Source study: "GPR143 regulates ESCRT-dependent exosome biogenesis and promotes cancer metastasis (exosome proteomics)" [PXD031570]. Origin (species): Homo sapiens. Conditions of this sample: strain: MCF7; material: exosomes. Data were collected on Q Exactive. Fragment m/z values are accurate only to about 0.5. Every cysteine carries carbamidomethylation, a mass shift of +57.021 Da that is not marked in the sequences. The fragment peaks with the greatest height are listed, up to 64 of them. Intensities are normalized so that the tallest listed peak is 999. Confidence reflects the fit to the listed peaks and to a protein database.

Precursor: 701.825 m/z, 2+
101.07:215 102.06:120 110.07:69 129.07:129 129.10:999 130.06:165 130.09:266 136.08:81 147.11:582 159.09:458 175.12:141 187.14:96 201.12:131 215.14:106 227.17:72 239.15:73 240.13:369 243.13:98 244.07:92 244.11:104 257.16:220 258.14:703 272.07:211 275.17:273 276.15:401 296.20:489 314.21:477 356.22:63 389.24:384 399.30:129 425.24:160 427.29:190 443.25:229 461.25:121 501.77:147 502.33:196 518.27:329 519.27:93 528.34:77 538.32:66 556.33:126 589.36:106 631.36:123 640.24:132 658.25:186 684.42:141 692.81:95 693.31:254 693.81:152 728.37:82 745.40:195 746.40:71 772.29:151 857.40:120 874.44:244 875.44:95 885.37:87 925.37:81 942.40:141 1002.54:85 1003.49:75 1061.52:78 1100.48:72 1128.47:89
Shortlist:
1. RYHAY[Phospho]NGWKK: highly likely
2. RY[Phospho]HAYNGWKK: less likely
These differ only in where the modification sits.
Modifications: phosphorylation on Y5
Theoretical neutral mass: 1401.6343 Da
Bonds covered: 5 of 9
Neutral mass: 1401.635 Da
Order taken from the database: R1-A4, Y5-N6
Assignments, taking the likeliest candidate:
  147.11 y1 +K
  275.17 y2 +K
  461.25 y3 +W
  518.27 y4 +G
  528.34 b4
  885.37 b6 +Y[Phospho]N
  942.40 b7 +G
  1128.47 b8 +W
  257.16 y2-18
  258.14 y2-17
  925.37 b7-17
  129.10 a1
  1100.48 a8
  443.25 y3-18 or b6^2
  692.81 precursor-18^2
  110.07 imm. H
  136.08 imm. Y
  159.09 imm. W
  519.27 y4 13C